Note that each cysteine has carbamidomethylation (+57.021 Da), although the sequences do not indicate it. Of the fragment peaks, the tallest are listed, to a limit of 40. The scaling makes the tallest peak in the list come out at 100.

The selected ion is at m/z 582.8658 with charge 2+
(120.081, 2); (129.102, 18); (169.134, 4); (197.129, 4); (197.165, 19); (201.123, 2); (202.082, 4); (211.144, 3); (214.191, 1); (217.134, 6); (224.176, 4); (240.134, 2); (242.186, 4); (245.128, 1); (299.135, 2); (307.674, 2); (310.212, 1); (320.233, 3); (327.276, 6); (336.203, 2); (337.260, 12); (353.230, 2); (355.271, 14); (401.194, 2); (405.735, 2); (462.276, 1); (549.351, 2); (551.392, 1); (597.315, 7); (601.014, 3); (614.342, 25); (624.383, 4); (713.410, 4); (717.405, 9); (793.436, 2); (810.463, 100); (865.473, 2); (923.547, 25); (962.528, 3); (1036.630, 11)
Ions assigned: y5 = 614.34, y5²⁺ = 307.67, y6 +V = 713.41, y7 +P = 810.46, y7²⁺ = 405.74, y8 +L = 923.55, y8²⁺ = 462.28, y9 +L = 1036.63, b2 +KL = 242.19, b3 +L = 355.27, b5 +PV = 551.39, y3-NH3 = 401.19, y5-NH3 = 597.32, y7-NH3 = 793.44, b2-H2O = 224.18, b3-H2O = 337.26, a2 = 214.19, a3 = 327.28, PV-CO internal = 169.13, PV internal = 197.13, LP internal = 211.14, LPV internal = 310.21, PVR internal = 353.23, PVPVR internal = 549.35
Possible peptides:
#1 KLLPVPVRGW (99%)
PTMs: none; Molecular formula: C57H93N15O11; Mass error: -0.7 ppm; Bond coverage: 5 of 9; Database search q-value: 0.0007; From protein: Nucleoporin Nup54 alpha-helical domain-containing protein (npp-1, Q9U3B9); Species: Caenorhabditis elegans; Neutral mass: 1163.717 Da; Order taken from the database: P6-W10

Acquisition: Source species: Caenorhabditis elegans. The sample: strain: syp-4::ha(ie29); gfp::cosa-1(meIs8); genotype: HA-tagged SYP-4, GFP-tagged COSA-1; material: meiotic nuclei from germline; time: young adult (48 hours after L1); medium: peptone-enriched nematode growth medium with E. coli OP50; treatment: bait: anti-HA antibody (SYP-4::HA); extract: anti-HA immunoprecipitation, in-gel digestion. Protein cleavage by chymotrypsin.